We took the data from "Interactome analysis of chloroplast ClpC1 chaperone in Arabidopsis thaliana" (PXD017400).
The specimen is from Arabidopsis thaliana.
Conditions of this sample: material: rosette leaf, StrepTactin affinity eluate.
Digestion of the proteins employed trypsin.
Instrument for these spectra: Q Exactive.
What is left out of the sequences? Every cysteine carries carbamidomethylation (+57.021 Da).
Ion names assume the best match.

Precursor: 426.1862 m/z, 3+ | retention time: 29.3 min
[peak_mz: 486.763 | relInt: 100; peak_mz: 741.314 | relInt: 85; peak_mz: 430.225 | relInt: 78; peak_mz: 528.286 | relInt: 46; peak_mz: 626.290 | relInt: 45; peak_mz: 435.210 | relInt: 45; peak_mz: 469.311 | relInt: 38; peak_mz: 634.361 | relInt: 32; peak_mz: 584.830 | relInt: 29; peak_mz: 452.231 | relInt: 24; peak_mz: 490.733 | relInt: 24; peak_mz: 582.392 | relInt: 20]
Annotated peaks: 435.210 = y7²⁺, 452.231 = y3, 490.733 = y8-H2O²⁺, 626.290 = y5, 741.314 = y6
Possible sequences: {"YDEKDSSYNR": "good, 90%"}
Elemental formula: C53H77N15O22; Calculated mass: 1275.5368 Da; Precursor mass error: +0.0 ppm; Backbone bonds with an ion: 4 of 9; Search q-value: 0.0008; Precursor neutral mass: 1275.537 Da; Residues the ladder does not order: Y1-E3, Y8-R10